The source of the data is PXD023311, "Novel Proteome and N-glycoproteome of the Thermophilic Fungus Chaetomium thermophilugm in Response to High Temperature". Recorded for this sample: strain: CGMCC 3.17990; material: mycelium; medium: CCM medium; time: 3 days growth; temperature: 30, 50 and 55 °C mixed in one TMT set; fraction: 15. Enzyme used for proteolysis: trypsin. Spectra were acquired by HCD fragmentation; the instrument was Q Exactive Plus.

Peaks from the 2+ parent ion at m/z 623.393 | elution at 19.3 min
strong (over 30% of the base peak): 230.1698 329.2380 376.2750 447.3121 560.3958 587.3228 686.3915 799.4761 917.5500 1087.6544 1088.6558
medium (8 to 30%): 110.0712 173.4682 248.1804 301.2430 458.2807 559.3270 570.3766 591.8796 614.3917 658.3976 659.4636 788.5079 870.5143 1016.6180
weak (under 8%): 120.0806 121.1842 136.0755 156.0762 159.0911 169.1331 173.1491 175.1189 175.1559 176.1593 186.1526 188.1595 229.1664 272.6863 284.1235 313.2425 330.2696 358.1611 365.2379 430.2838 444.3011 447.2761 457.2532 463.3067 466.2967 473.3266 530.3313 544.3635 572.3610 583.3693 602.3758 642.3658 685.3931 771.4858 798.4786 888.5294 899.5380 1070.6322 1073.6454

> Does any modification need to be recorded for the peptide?
Yes, this peptide carries a TMT 6/10/11-plex tag on the N-terminus and a TMT 6/10/11-plex tag on K7.

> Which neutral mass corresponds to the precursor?
In daltons, 1244.771, from (m/z − 1.00728) × 2.

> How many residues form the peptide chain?
Peptide length = 7 residues.

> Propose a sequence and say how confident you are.
[TMT6plex]-VEEVIAK[TMT6plex] (very high)

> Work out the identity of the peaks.
  230.17 whole tag
  301.24 a1
  329.24 b1
  358.16 int EEV
  376.28 y1
  430.28 a2
  447.31 y2
  458.28 b2
  559.33 a3
  560.40 y3
  587.32 b3
  614.39 parent-H2O²⁺
  658.40 a4
  659.46 y4
  686.39 b4
  771.49 y5-NH3
  788.51 y5
  799.48 b5
  870.51 b6
  899.54 y6-H2O
  917.55 y6

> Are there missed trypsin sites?
None present.

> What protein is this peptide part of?
Zinc finger domain-containing protein (CTHT_0005220, G0RY32, Chaetomium thermophilum), residues 157 to 163.

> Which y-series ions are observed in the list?
y1, y2, y3, y4, y5 and y6.

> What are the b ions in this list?
b1, b2, b3, b4, b5 and b6.